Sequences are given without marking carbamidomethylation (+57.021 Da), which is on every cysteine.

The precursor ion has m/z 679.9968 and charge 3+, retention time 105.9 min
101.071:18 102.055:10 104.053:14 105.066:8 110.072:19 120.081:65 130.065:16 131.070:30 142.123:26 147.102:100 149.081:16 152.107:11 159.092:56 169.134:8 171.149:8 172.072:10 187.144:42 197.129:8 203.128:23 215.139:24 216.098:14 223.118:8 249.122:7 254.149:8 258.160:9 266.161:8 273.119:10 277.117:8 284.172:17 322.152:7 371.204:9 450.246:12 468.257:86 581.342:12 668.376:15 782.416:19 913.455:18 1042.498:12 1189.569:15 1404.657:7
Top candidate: LTGNFTSQFEMNSLPSHK, probability 0.99
Elemental formula: C89H136N24O29S
Cleavages seen: 11 of 17
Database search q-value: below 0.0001
Protein: Uncharacterized protein (CHLRE_11g467561v5, A8JF23)
Protein positions: 35-52
Taxon: Chlamydomonas reinhardtii
Residues the ladder does not order: L1-T2, G3-T6, S7-Q8, H17-K18
Identified fragments: y2 (284.172) | y3 (371.204) | y4 (468.257) | y5 (581.342) | y6 (668.376) | y7 (782.416) | y8 (913.455) | y9 (1042.498) | y10 (1189.569) | y12 (1404.657) | b2 (215.139) | y2-H2O (266.161) | y4-H2O (450.246) | b2-H2O (197.129) | b3-H2O (254.149) | a2 (187.144) | int GN (172.072) | int SQ (216.098) | int FT (249.122) | int TGN (273.119) | int FE (277.117) | int PSH (322.152) | imm Q (101.071) | imm E (102.055) | imm M (104.053) | imm H (110.072) | imm F (120.081)

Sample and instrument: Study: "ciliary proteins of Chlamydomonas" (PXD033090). The sample comes from Chlamydomonas reinhardtii. Proteins were proteolysed with trypsin. The instrument in this experiment was Q Exactive HF; ions were fragmented by HCD.